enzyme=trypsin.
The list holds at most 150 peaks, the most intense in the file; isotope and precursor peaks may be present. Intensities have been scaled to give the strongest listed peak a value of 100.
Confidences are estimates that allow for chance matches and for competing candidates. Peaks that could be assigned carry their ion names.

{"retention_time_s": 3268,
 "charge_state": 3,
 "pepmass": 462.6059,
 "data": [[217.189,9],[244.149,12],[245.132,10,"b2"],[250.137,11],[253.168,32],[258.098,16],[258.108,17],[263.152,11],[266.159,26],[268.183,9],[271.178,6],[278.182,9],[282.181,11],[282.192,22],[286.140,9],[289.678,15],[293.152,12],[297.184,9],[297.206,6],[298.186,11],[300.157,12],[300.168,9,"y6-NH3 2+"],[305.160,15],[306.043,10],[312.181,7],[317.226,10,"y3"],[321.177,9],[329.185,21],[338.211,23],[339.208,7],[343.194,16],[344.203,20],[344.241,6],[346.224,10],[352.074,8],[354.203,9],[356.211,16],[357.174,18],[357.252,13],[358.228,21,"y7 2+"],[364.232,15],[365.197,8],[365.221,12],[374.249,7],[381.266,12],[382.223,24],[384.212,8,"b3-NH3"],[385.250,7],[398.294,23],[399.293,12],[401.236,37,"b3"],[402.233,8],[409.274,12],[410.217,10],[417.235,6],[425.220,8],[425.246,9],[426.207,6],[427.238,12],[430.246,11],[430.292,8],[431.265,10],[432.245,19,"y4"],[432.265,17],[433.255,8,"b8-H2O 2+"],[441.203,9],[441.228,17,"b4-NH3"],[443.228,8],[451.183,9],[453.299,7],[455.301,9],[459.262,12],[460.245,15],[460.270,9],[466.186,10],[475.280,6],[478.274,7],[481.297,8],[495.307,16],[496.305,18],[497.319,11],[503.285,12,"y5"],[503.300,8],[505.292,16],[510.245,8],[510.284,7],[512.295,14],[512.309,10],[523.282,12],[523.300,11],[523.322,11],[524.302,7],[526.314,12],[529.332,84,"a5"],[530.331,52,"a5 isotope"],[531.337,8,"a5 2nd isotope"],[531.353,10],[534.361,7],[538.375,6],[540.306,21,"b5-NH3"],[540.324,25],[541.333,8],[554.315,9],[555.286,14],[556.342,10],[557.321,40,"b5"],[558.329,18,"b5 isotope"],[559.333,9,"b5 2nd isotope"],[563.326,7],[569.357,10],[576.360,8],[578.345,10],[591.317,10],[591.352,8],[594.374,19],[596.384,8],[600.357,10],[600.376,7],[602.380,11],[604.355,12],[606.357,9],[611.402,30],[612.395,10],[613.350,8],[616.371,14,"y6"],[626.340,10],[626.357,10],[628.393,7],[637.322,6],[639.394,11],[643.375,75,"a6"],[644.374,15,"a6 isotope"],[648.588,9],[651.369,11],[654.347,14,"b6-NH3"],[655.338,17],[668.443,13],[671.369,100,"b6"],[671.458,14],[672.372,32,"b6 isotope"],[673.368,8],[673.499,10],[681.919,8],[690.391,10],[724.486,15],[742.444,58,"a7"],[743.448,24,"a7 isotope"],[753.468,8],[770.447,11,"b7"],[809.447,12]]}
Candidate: MLRGVNVLADAVK (99%)
PTMs: none | Formula: C60H108N18O17S | Calculated monoisotopic mass: 1384.7861 Da | Bonds covered: 8 of 12 | Observed mass: 1384.796 Da